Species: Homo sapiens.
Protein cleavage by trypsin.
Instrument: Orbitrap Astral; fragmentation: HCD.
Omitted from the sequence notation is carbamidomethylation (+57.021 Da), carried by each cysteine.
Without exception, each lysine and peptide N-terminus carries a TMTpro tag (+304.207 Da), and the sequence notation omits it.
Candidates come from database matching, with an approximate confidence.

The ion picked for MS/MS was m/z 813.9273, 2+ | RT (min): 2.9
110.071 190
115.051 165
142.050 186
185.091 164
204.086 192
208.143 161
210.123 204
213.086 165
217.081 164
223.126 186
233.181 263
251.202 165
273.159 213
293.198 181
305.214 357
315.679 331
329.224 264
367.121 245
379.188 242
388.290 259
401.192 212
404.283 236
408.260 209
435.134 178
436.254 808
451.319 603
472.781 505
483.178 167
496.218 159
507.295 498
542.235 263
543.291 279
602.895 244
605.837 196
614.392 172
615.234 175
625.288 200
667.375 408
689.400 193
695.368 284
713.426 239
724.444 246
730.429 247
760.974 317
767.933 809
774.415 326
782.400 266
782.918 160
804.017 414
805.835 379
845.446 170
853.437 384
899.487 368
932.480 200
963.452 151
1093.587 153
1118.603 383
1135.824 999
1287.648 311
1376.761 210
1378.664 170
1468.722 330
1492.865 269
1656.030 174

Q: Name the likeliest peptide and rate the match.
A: MASTSACYK [0.99]

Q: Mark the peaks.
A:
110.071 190 n/a
115.051 165 n/a
142.050 186 n/a
185.091 164 n/a
204.086 192 n/a
208.143 161 n/a
210.123 204 n/a
213.086 165 n/a
217.081 164 n/a
223.126 186 n/a
233.181 263 n/a
251.202 165 n/a
273.159 213 n/a
293.198 181 n/a
305.214 357 tag ion
315.679 331 n/a
329.224 264 n/a
367.121 245 n/a
379.188 242 n/a
388.290 259 n/a
401.192 212 n/a
404.283 236 n/a
408.260 209 a1
435.134 178 n/a
436.254 808 b1
451.319 603 y1
472.781 505 n/a
483.178 167 n/a
496.218 159 n/a
507.295 498 b2
542.235 263 n/a
543.291 279 n/a
602.895 244 n/a
605.837 196 n/a
614.392 172 n/a
615.234 175 n/a
625.288 200 n/a
667.375 408 a4
689.400 193 n/a
695.368 284 b4
713.426 239 n/a
724.444 246 n/a
730.429 247 n/a
760.974 317 n/a
767.933 809 n/a
774.415 326 y3
782.400 266 b5
782.918 160 n/a
804.017 414 n/a
805.835 379 n/a
845.446 170 y4
853.437 384 b6
899.487 368 n/a
932.480 200 y5
963.452 151 n/a
1093.587 153 n/a
1118.603 383 n/a
1135.824 999 n/a
1287.648 311 n/a
1376.761 210 n/a
1378.664 170 n/a
1468.722 330 n/a
1492.865 269 n/a
1656.030 174 n/a

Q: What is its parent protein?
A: Protein-arginine deiminase type-2 (PADI2, Q9Y2J8), residues 491 to 499.

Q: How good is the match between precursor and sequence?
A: Using the theoretical m/z of 813.9274, one obtains an error of -0.1 ppm.